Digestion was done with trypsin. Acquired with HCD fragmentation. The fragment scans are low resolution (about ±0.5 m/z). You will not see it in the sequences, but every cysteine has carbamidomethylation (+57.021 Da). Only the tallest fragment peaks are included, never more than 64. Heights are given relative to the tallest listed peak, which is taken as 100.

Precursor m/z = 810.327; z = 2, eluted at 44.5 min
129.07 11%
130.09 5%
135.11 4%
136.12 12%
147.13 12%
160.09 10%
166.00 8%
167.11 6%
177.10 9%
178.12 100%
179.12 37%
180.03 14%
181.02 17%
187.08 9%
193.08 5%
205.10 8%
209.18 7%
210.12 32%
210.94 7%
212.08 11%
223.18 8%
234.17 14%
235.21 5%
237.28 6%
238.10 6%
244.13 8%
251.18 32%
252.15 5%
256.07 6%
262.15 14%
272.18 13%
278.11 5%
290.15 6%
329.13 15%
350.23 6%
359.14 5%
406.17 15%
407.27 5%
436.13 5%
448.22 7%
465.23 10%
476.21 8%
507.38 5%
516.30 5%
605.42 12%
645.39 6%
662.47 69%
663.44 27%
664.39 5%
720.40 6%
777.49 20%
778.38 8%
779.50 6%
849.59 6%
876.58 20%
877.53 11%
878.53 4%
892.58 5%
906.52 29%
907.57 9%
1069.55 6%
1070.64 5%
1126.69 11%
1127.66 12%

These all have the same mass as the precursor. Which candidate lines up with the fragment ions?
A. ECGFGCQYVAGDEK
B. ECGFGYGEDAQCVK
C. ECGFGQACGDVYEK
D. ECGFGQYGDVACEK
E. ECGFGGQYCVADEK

B
Ion types: b and y; matched: 5 for A, 9 for B, 5 for C, 7 for D and 4 for E.

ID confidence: secure, 99%
Fragment annotation:
* 129.07 = y(1)-H2O
* 136.12 = immonium Y
* 147.13 = y(1)
* 262.15 = a(2)
* 272.18 = b(2)-H2O
* 290.15 = b(2)
* 329.13 = b(3)-H2O
* 406.17 = y(3)
* 407.27 = y(3) isotope
* 476.21 = b(4)-H2O
* 516.30 = y(4)-H2O
* 605.42 = y(5)
* 720.40 = y(6)
* 849.59 = y(7)
* 906.52 = y(8)
* 907.57 = y(8) isotope
* 1069.55 = y(9)
* 1070.64 = y(9) isotope
* 1126.69 = y(10)